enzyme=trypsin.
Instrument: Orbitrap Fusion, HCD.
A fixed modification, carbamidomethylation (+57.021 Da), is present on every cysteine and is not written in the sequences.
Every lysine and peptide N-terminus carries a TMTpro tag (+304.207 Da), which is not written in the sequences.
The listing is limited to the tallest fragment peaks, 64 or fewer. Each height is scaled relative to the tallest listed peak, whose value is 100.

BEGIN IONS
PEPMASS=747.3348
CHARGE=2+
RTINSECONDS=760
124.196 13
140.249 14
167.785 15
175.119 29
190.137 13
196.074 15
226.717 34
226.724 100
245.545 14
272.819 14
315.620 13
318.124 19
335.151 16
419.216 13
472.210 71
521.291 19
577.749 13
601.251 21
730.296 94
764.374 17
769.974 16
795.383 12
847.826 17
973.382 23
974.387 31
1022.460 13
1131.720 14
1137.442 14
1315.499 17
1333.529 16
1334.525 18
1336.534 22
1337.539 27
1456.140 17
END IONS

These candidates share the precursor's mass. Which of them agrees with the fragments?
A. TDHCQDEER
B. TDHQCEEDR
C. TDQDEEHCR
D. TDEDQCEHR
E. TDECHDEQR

Candidate C.

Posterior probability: 0.99
Ions assigned:
* 175.119 = y1
* 318.124 = y2-NH3
* 335.151 = y2
* 472.210 = y3
* 521.291 = b2
* 601.251 = y4
* 730.296 = y5
* 764.374 = b4
* 973.382 = y7
* 1022.460 = b6